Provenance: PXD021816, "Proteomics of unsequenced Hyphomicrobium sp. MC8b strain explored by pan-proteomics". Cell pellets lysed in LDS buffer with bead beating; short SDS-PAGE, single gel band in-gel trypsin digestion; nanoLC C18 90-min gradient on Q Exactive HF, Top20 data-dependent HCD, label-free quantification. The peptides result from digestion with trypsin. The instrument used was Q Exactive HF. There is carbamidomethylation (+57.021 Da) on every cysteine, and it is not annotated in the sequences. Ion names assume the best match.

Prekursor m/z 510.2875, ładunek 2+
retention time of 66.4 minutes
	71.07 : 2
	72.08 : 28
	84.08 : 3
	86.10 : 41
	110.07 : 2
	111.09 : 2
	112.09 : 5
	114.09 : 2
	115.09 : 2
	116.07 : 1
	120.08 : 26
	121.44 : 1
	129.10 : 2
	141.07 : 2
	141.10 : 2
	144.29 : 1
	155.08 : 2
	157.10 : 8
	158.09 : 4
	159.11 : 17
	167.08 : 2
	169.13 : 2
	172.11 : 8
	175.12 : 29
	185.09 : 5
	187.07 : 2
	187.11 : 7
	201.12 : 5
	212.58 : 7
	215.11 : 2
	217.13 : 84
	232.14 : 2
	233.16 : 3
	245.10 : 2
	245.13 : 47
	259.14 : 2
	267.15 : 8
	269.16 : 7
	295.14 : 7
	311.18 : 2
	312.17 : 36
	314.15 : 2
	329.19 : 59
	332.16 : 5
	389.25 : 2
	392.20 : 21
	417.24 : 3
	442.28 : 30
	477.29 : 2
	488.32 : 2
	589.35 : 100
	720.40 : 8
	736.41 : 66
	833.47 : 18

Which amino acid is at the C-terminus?
Arginine [R].

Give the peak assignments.
175.12 y1 +R; 232.14 y2 +G; 329.19 y3 +P; 442.28 y4 +I; 589.35 y5 +F; 736.41 y6 +F; 833.47 y7 +P; 417.24 y7(2+); 187.11 b2 +VS; 158.09 y1-17; 215.11 y2-17; 311.18 y3-18; 312.17 y3-17; 159.11 a2; 155.08 internal PG; 157.10 internal SP-28; 167.08 internal SP-18; 185.09 internal SP; 217.13 internal PF-28; 245.13 internal PF; 267.15 internal FF-28; 295.14 internal FF; 332.16 internal SPF; 392.20 internal PFF; 72.08 imm(V); 86.10 imm(L/I); 112.09 imm(R-17); 120.08 imm(F)

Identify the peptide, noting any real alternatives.
#1 VSPFFIPGR	99%

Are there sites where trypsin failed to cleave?
Zero missed sites.

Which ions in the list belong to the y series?
y1, y2, y3, y4, y5, y6 and y7.

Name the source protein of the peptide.
3-oxoacyl-[acyl-carrier-protein] synthase 2 (SAMN04488557_3993, A0A1I7NWC0, Hyphomicrobium facile), residues 136 to 144 (not unique: other genes encoding it, 1).

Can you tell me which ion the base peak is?
It is y5 at m/z 589.35: the last 5 residues (FIPGR), charge 1+.